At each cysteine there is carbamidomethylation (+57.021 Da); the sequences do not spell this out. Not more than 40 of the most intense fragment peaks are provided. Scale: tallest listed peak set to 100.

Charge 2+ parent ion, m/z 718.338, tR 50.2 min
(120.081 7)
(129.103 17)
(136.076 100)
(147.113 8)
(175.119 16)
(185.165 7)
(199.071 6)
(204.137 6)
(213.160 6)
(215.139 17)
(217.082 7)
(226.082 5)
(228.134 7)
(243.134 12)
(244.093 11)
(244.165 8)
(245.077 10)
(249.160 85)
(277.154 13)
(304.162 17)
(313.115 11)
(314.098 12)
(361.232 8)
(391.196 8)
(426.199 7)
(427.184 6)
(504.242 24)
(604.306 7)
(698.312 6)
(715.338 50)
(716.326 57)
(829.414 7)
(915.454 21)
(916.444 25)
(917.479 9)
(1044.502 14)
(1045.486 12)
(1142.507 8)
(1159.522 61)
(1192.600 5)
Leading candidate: YINESIPN(deam)AEER
Confidence: highly likely
Mods: deamidation on N8
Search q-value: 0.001
Precursor neutral mass: 1434.661 Da
Order not fixed by the main ion series: Y1-I2, P7-N8, A9-E10
Ion assignments:
136.076: Y immonium
175.119: y1
199.071: int. ES-H2O
217.082: int. ES
226.082: int. NE-H2O
228.134: int. IN
244.093: int. NE
249.160: a2
277.154: b2
304.162: y2
391.196: b3
504.242: y4
698.312: y6-H2O
716.326: y6
829.414: y7
916.444: y8
1045.486: y9
1142.507: y10-NH3
1159.522: y10

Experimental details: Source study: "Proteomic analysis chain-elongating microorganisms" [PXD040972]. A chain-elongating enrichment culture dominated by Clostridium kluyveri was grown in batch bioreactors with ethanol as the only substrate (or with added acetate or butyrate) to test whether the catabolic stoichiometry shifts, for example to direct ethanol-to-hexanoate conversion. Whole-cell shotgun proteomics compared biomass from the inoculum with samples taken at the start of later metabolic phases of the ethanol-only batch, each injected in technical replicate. Conditions of this sample: organism: Clostridium kluyveri-dominated enrichment culture; material: cell pellet; medium: mineral medium. Digestion protease: trypsin. The mass spectrometer used was Q Exactive, with HCD as the fragmentation method.